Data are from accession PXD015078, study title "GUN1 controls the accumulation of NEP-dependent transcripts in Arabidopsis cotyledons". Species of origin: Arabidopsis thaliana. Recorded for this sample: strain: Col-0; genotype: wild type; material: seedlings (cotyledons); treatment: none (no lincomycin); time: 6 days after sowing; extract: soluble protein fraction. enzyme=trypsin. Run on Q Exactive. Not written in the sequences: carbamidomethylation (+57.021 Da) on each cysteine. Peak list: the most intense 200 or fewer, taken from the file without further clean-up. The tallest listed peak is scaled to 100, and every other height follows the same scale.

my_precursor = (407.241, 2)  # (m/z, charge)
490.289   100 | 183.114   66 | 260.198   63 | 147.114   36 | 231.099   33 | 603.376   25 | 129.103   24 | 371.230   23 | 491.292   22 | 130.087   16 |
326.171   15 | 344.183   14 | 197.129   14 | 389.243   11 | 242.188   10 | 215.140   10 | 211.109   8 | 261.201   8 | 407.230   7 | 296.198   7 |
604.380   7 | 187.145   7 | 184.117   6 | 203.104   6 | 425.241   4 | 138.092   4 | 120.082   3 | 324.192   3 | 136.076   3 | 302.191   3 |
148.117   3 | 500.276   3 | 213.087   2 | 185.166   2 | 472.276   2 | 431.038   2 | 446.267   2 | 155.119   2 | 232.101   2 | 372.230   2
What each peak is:
- 129.103: y1-H2O
- 130.087: y1-NH3
- 147.114: y1
- 148.117: y1 isotope
- 183.114: a2
- 184.117: a2 isotope
- 187.145: IT-CO internal
- 197.129: IT-H2O internal
- 203.104: TE-CO internal
- 211.109: b2
- 213.087: TE-H2O internal
- 215.140: IT internal
- 231.099: TE internal
- 232.101: TE internal isotope
- 242.188: y2-H2O
- 260.198: y2
- 261.201: y2 isotope
- 296.198: a3
- 302.191: y5++
- 324.192: b3
- 326.171: ITE-H2O internal
- 344.183: ITE internal
- 371.230: y3-H2O
- 372.230: y3-H2O isotope
- 389.243: y3
- 425.241: b4
- 472.276: y4-H2O
- 490.289: y4
- 491.292: y4 isotope
- 603.376: y5
- 604.380: y5 isotope
Plausible peptides:
1. (pyro)-EVITELK (weak, 55%)
2. (pyro)-EVLTELK (very weak, 15%)
3. none of these (very weak, 30%)
These differ only by I and L, which have the same mass.
Precursor neutral mass: 812.467 Da